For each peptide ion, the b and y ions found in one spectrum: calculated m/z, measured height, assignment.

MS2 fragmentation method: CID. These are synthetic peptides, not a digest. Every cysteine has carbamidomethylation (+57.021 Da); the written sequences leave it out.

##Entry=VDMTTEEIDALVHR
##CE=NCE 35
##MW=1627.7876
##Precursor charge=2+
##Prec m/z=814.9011
m/z | norm. int. | assignment
:--- | :--- | :---
707.8534 | 100 | y12++
710.3944 | 79 | y6
595.3674 | 70 | y5
952.5211 | 60 | y8
1081.5636 | 50 | y9
823.4785 | 47 | y7
1182.6113 | 40 | y10
642.3331 | 37 | y11++
411.2463 | 31 | y3
524.3303 | 30 | y4
806.3237 | 28 | b7
919.4077 | 24 | b8
765.3669 | 21 | y13++
1454.6832 | 21 | b13
312.1779 | 20 | y2
1034.4347 | 20 | b9
1283.6591 | 16 | y11
1105.4718 | 13 | b10
1218.5558 | 13 | b11
591.8093 | 11 | y10++
1317.6243 | 6 | b12
447.1908 | 5 | b4
541.2855 | 4 | y9++
677.2811 | 4 | b6
727.8452 | 4 | b13++
346.1431 | 2 | b3
412.2429 | 2 | y7++
476.7642 | 2 | y8++
1414.6995 | 2 | y12
548.2385 | 1 | b5

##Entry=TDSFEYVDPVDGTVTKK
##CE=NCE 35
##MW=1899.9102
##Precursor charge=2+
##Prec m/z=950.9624
m/z | norm. int. | assignment
:--- | :--- | :---
1059.5681 | 100 | y10
633.3930 | 93 | y6
842.9250 | 86 | y15++
944.5411 | 53 | y9
1158.6365 | 52 | y11
1321.6998 | 46 | y12
842.3567 | 28 | b7
725.8748 | 26 | y13++
1268.5317 | 26 | b11
743.2883 | 23 | b6
799.4091 | 20 | y14++
748.4199 | 17 | y7
580.2249 | 13 | b5
957.3836 | 11 | b8
1450.7424 | 11 | y13
376.2554 | 7 | y3
475.3239 | 7 | y4
1153.5048 | 7 | b10
661.3535 | 6 | y12++
900.4385 | 5 | y16++
847.4883 | 3 | y8
1426.6008 | 3 | b13
451.1823 | 2 | b4
472.7742 | 2 | y9++
576.3715 | 2 | y5
1054.4364 | 2 | b9
1525.6693 | 2 | b14
1626.7169 | 2 | b15
1754.8119 | 2 | b16
304.1139 | 1 | b3
1325.5532 | 1 | b12

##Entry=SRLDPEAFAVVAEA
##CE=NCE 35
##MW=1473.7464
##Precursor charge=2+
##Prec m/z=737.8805
m/z | norm. int. | assignment
:--- | :--- | :---
693.3566 | 100 | b13++
694.3644 | 86 | y13++
628.8353 | 75 | b12++
1185.6262 | 52 | b11
1086.5579 | 47 | b10
593.3168 | 45 | b11++
543.7825 | 41 | b10++
987.4894 | 30 | b9
1256.6633 | 19 | b12
389.2031 | 11 | y4
488.2715 | 10 | y5
290.1347 | 9 | y3
494.2484 | 5 | b9++
769.3839 | 5 | b7
706.3770 | 4 | y7
472.2514 | 3 | b4
219.0975 | 2 | y2
698.3468 | 2 | b6
385.1956 | 1 | b7++

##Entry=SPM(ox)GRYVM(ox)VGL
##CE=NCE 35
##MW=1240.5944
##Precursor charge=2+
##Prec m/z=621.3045
m/z | norm. int. | assignment
:--- | :--- | :---
527.2465 | 100 | b9++
555.7571 | 77 | b10++
477.7122 | 51 | b8++
954.4172 | 33 | b8
807.3818 | 26 | b7
435.2272 | 18 | y4
288.1918 | 11 | y3
910.4815 | 10 | y8
529.2621 | 8 | y9++
577.7885 | 8 | y10++
545.2501 | 7 | b5
1053.4856 | 5 | b9
708.3134 | 4 | b6
534.2956 | 3 | y5
1057.5168 | 3 | y9
189.1234 | 2 | y2
697.3589 | 2 | y6
1110.5071 | 2 | b10
332.1275 | 1 | b3

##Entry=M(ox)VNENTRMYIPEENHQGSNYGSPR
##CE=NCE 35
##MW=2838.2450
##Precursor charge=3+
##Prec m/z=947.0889
m/z | norm. int. | assignment
:--- | :--- | :---
786.3453 | 100 | y14++
1268.5762 | 47 | b10
837.3849 | 46 | y8
965.4435 | 25 | y9
1001.9409 | 21 | b16++
551.7549 | 11 | y10++
1571.6833 | 11 | y14
579.2885 | 9 | y5
780.3635 | 9 | y7
924.4190 | 9 | y16++
1102.5024 | 9 | y10
1155.4922 | 9 | b9
1240.0564 | 9 | y21++
673.2976 | 7 | y12++
693.3315 | 7 | y6
861.3883 | 7 | b7
992.4288 | 7 | b8
1284.5475 | 7 | b22++
416.2252 | 5 | y4
608.7763 | 5 | y11++
842.8873 | 5 | y15++
937.9116 | 5 | b15++
1175.5352 | 5 | y20++
1212.5208 | 5 | b20++
1216.5454 | 5 | y11
431.1978 | 4 | b7++
737.8189 | 4 | y13++
1030.4517 | 4 | b17++
1118.5137 | 4 | y19++
1297.0779 | 4 | y22++
1345.5880 | 4 | y12
1494.6715 | 4 | b12
1623.7141 | 4 | b13
1737.7571 | 4 | b14
359.2037 | 2 | y3
483.2254 | 2 | y9++
496.7180 | 2 | b8++
578.2497 | 2 | b9++
634.7917 | 2 | b10++
1067.9897 | 2 | y18++
1346.6121 | 2 | y23++